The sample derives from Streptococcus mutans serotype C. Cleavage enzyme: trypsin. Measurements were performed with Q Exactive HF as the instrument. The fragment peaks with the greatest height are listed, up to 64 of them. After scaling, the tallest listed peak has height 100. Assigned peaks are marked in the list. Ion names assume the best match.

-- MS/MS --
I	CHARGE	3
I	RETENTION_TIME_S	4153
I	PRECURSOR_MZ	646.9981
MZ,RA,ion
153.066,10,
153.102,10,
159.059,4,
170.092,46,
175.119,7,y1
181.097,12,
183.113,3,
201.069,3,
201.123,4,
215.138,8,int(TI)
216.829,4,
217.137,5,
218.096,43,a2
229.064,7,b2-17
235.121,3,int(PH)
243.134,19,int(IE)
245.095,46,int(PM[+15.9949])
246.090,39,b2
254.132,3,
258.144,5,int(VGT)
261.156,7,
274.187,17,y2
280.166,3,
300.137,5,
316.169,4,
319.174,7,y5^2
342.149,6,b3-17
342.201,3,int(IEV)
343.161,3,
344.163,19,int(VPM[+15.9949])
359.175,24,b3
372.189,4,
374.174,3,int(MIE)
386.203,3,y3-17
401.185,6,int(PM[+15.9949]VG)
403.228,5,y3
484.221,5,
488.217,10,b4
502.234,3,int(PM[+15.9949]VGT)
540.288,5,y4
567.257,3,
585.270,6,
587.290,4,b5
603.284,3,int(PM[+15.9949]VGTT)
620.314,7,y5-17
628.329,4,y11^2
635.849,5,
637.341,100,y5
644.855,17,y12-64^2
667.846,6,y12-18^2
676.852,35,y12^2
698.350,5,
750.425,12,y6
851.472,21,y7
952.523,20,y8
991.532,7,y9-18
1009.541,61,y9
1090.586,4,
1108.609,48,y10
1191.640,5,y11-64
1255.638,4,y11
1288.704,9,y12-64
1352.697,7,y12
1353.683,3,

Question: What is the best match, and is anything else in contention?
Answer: NMIEVPM[+15.9949]VGTTIPHEVR (prob. 99%)

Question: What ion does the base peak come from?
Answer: m/z 637.341 = y5; the last 5 residues (PHEVR), charge 1+.